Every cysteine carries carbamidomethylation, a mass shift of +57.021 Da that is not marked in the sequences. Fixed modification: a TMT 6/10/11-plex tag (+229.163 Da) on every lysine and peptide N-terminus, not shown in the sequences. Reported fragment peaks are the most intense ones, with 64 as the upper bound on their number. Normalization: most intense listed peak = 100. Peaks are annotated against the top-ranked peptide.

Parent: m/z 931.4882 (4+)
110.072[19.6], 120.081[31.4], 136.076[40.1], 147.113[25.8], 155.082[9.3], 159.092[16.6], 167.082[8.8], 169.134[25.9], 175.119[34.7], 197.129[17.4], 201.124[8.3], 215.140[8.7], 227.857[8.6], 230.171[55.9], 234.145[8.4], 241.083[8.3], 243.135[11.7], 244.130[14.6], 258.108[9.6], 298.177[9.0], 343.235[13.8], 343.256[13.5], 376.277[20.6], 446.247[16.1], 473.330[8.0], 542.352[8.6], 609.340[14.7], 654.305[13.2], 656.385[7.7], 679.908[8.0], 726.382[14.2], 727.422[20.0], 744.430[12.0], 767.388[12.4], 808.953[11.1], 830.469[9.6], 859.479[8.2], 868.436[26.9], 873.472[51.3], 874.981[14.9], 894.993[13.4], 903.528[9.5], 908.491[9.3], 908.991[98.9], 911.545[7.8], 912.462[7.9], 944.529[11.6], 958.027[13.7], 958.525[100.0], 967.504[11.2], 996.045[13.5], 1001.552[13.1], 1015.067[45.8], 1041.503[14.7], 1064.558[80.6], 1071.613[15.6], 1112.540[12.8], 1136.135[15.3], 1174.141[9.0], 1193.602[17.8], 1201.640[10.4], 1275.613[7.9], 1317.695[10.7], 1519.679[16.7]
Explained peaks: y1 +R (175.119), y5 (654.305), y6 +L (767.388), y7 +T (868.436), y8 +V (967.504), y9 +P (1064.558), y10 +E (1193.602), b1 +L (343.256), b3 +AQ (542.352), b8 (1001.552), b9++ +K (679.908), b10++ +E (744.430), b11++ +E (808.953), b12++ +E (873.472), b13++ +A (908.991), b14++ +V (958.525), b15++ +I (1015.067), b16++ +I (1071.613), b17++ +E (1136.135), int. PV-CO (169.134), int. PV (197.129), int. VT (201.124), int. TL (215.140), int. IE (243.135), int. GSV (244.130), int. QE (258.108), int. PVT (298.177), imm(F) (120.081), cleaved tag (230.171)
Match: LAQTGSVDKEEEAVIIEMQEPVTLTFACR
P(correct): 99%
Elemental formula: C156[13C]8H270N38[15N]2O53S2
Theoretical neutral mass: 3721.9312 Da
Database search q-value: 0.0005
Source protein: Proliferating cell nuclear antigen (PCNA, P17917)
Residues the ladder does not order: A2-Q3, T4-D8, M18-Q19, T25-C28

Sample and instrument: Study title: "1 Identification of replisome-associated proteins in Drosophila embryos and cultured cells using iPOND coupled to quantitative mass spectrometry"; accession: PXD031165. This sample is of Drosophila melanogaster origin. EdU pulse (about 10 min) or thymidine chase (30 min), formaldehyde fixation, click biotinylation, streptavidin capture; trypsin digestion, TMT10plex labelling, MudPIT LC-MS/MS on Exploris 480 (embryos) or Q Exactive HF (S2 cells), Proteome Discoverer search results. Protease: trypsin. Acquired with HCD fragmentation.